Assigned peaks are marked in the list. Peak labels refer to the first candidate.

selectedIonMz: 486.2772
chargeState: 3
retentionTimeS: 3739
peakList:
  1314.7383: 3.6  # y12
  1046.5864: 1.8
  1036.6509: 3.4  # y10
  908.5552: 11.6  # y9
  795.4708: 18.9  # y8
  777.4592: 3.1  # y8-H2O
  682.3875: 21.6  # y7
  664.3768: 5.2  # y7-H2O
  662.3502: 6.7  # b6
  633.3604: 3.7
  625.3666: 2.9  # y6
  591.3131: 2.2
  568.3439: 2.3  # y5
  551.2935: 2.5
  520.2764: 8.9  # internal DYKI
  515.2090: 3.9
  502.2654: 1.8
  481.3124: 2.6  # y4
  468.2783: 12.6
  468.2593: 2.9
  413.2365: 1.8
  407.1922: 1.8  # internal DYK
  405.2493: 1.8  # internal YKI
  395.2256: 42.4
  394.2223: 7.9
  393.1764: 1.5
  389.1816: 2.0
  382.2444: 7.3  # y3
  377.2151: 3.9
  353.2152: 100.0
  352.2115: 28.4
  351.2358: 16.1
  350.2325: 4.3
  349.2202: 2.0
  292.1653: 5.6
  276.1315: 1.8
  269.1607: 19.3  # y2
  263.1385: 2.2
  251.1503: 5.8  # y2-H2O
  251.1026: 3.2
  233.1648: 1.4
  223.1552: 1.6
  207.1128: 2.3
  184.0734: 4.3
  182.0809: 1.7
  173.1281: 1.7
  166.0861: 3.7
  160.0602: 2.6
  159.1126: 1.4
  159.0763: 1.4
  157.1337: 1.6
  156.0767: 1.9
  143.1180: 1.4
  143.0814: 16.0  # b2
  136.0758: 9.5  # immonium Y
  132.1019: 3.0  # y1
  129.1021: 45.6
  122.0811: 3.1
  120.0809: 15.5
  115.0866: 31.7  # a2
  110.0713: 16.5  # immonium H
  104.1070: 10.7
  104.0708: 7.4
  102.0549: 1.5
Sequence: AADYKILGGSVLHL [99%]
Mods: none | Precursor error: +0.8 ppm | Explained intensity: 36% | Bonds covered: 11 of 13 | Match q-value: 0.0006 | Species: Homo sapiens | Precursor neutral mass: 1455.810 Da | Residues the ladder does not order: D3-Y4

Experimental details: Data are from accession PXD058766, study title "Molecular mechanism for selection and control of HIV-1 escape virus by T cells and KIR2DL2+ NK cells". Species listed for the study: Homo sapiens and Human immunodeficiency virus 1. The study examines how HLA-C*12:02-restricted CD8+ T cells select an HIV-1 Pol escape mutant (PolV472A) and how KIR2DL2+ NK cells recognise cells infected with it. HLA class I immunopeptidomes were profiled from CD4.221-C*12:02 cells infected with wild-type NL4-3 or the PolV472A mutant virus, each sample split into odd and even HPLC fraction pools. Conditions of this sample: strain: CD4.221-C*12:02; material: B lymphoblastoid cells; treatment: HIV-1 NL4-3 PolV472A infection; genotype: virus Pol V472A mutant; time: 3 days post infection; extract: HLA class I peptides (W6/32 immunoprecipitation); fraction: even fraction pool. No digest: the peptides were measured without adding a protease. Data were collected on Q Exactive HF.